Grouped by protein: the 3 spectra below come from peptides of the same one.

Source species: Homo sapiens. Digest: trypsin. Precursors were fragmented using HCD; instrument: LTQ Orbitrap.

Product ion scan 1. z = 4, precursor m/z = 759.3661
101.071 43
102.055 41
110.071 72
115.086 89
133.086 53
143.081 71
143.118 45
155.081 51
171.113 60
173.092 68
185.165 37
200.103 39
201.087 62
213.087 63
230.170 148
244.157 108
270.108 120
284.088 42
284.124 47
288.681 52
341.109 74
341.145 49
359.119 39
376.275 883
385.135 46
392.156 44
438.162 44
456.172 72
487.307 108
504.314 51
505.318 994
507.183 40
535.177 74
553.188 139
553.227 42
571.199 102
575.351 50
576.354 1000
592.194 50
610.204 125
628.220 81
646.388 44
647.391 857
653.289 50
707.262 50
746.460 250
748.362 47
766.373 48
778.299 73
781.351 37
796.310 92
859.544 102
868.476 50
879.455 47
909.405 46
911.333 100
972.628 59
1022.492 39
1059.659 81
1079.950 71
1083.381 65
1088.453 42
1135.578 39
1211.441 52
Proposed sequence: EGDGPDGPADDGAGAQADLEHSLLVAAEK(tmt)
Certainty: 99%
What each peak is: {"Imm-Q": 101.07, "a1": 102.06, "Imm-H": 110.07, "internal-AA-CO": 115.09, "internal-AA": 143.08, "internal-VA-CO": 143.12, "internal-GP": 155.08, "internal-VA": 171.11, "internal-AE-CO": 173.09, "internal-AQ": 200.10, "internal-AE": 201.09, "internal-PD": 213.09, "cleaved tag": 230.17, "y2-H2O²⁺": 244.16, "internal-DGP": 270.11, "b3-H2O": 284.09, "internal-PAD": 284.12, "y3²⁺": 288.68, "b4-H2O": 341.11, "internal-DGPA": 341.15, "b4": 359.12, "y1": 376.28, "internal-DGPD": 385.14, "b5-H2O": 438.16, "b5": 456.17, "y2-H2O": 487.31, "y2": 505.32, "b6-H2O": 553.19, "internal-PDGPAD": 553.23, "b6": 571.20, "y3": 576.35, "b7-H2O": 610.20, "b7": 628.22, "y4": 647.39, "b8-H2O": 707.26, "y5": 746.46, "b9-H2O": 778.30, "b9": 796.31, "y6": 859.54, "y14-NH3²⁺": 868.48, "b10": 911.33, "y7": 972.63, "y8": 1059.66, "b23-NH3²⁺": 1079.95, "b12": 1083.38, "b23²⁺": 1088.45, "b14": 1211.44}

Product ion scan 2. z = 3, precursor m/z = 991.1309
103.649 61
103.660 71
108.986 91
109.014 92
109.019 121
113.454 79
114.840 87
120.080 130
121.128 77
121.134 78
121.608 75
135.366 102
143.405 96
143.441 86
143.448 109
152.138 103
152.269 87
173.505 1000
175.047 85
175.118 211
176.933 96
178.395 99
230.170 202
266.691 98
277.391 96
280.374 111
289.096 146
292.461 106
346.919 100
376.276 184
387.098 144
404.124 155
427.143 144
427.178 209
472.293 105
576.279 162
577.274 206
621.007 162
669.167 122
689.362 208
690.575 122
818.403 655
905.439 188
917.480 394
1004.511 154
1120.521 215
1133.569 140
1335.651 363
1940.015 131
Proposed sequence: (tmt)-WC(cam)LESSQC(cam)QDLTTESNLLEC(cam)IR
Certainty: 99%
What each peak is: {"y1": 175.12, "cleaved tag": 230.17, "internal-C(cam)QD": 404.12, "b2": 576.28, "y4": 577.27, "b3": 689.36, "b4": 818.40, "b5": 905.44, "y7": 917.48, "y8": 1004.51, "b7": 1120.52, "y9": 1133.57, "y11": 1335.65}

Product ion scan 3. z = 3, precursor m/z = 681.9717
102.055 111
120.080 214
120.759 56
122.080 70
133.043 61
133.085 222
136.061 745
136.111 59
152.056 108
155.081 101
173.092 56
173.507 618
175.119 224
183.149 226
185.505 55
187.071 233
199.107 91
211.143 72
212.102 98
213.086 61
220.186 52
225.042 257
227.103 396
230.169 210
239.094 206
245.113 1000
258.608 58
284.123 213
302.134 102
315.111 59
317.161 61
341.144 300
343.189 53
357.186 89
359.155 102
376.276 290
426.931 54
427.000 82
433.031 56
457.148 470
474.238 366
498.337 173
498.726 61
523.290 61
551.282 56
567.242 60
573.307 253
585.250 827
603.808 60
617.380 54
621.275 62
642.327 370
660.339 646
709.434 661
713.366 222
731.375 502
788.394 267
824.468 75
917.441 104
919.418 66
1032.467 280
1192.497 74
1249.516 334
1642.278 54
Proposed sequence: (tmt)-EDVSAGEDC(cam)GPLPEGGPE
Certainty: 99%
What each peak is: {"Imm-E": 102.06, "Imm-C(cam)": 133.04, "internal-GP": 155.08, "internal-PL-CO": 183.15, "internal-GE": 187.07, "internal-PL": 211.14, "internal-GGP": 212.10, "y2-H2O": 227.10, "cleaved tag": 230.17, "y2": 245.11, "y3-H2O": 284.12, "y3": 302.13, "internal-C(cam)GP": 315.11, "y4-H2O": 341.14, "y4": 359.16, "b2": 474.24, "internal-PLPEGG": 551.28, "y6-H2O": 567.24, "b3": 573.31, "y6": 585.25, "b4-H2O": 642.33, "b4": 660.34, "b5-H2O": 713.37, "b5": 731.38, "b6": 788.39, "b7": 917.44, "b8": 1032.47, "b9": 1192.50, "b10": 1249.52}

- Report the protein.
  Pro-opiomelanocortin (POMC, P01189).

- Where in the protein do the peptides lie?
  WCLESSQCQDLTTESNLLECIR (27-48), EDVSAGEDCGPLPEGGPE (105-122), EGDGPDGPADDGAGAQADLEHSLLVAAEK (187-215).

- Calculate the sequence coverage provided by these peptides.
  A total of 69 of 267 residues (26%).